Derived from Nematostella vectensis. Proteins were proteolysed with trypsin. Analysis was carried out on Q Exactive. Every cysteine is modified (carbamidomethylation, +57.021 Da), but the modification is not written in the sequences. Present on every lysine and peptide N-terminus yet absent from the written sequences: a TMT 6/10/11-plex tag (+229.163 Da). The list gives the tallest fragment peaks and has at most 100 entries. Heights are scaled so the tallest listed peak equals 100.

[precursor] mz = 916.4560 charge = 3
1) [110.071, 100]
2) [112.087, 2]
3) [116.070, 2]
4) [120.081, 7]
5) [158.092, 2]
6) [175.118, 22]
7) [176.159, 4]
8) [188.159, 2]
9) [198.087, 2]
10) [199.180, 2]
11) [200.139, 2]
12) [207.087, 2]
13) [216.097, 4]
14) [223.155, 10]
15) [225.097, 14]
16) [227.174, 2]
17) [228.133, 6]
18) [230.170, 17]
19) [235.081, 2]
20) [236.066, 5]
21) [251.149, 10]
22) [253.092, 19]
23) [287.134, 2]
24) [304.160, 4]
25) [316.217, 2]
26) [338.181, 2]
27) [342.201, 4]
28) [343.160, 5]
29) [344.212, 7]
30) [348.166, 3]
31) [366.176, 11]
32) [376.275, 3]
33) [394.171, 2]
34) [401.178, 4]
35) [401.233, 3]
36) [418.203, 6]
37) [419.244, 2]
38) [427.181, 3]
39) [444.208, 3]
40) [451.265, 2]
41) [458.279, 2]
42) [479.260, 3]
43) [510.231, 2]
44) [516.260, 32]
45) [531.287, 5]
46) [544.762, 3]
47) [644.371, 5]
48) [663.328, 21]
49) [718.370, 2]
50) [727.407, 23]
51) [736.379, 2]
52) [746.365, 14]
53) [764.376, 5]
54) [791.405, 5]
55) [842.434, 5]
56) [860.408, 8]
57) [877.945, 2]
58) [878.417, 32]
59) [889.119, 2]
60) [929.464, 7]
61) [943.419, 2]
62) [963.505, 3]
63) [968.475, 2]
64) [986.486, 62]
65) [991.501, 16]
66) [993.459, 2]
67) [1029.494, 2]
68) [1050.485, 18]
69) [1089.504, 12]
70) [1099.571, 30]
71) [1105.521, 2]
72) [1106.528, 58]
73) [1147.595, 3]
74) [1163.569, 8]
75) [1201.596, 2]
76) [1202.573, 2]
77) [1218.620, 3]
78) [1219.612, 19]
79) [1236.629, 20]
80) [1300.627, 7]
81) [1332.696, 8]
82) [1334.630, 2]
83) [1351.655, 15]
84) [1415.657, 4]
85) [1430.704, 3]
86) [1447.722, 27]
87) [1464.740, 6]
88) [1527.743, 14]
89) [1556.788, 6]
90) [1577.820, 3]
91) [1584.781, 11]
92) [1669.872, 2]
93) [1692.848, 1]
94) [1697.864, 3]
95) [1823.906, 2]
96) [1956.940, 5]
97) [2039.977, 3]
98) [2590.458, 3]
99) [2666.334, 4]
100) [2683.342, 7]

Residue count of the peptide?
It has 22 residues.

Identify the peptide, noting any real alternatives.
NGDFTNLDLIDHLGSDM(+15.99)LLNER
Confidence in the match: 0.99
Could also be: none close

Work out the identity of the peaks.
- 110.071: imm. H
- 986.486: y(9)-CH4SO
- 1106.528: b(8)
- 516.260: b(3)
- 878.417: b(6)
- 1099.571: y(10)-CH4SO
- 1447.722: b(11)
- 727.407: y(6)-CH4SO
- 175.118: y(1)
- 663.328: b(4)
- 1236.629: y(11)-CH4SO
- 1219.612: b(9)
- 253.092: int(DH)
- 1050.485: y(9)
- 230.170: tag ion
- 991.501: b(7)
- 1351.655: y(12)-CH4SO
- 746.365: b(5)-H2O
- 225.097: int(DH-CO)
- 1089.504: b(8)-NH3
- 366.176: int(IDH)
- 1584.781: b(12)
- 251.149: int(HL)
- 223.155: int(HL-CO)
- 860.408: b(6)-H2O
- 1332.696: b(10)
- 1163.569: y(10)
- 929.464: y(8)-CH4SO
- 1300.627: y(11)
- 120.081: imm. F
- 344.212: b(1)
- 418.203: y(3)
- 228.133: int(NL)
- 1556.788: a(12)
- 1464.740: y(13)-CH4SO
- 764.376: b(5)
- 343.160: int(NLD)
- 791.405: y(6)
- 842.434: y(7)-CH4SO
- 531.287: y(4)
- 1956.940: b(16)
- 644.371: y(5)
- 342.201: int(LDL)
- 1415.657: y(12)
- 401.178: y(3)-NH3
- 216.097: int(TN)
- 304.160: y(2)
- 1697.864: b(13)
- 1577.820: y(14)-CH4SO
- 1430.704: b(11)-NH3
- 2039.977: b(17)-CH4SO
- 444.208: int(TNLD)
- 963.505: a(7)
- 479.260: int(LIDH)
- 401.233: b(2)
- 199.180: int(LI-CO)
- 112.087: imm. R-NH3
- 198.087: int(TN-H2O)
- 158.092: y(1)-NH3
- 877.945: b(14)^2
- 316.217: a(1)
- 736.379: a(5)
- 227.174: int(LI)
- 1823.906: b(15)-H2O
- 200.139: int(NL-CO)
- 993.459: y(8)
- 1202.573: y(21)^2
- 287.134: y(2)-NH3
- 1669.872: a(13)
- 1201.596: b(9)-H2O
- 1692.848: y(15)-CH4SO

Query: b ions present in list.
b1, b2, b3, b4, b5, b6, b7, b8, b9, b10, b11, b12, b13, b14 and b16.

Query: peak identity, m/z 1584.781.
You are looking at b(12) at m/z 1584.781, which corresponds to the first 12 residues (NGDFTNLDLIDH), charge 1+.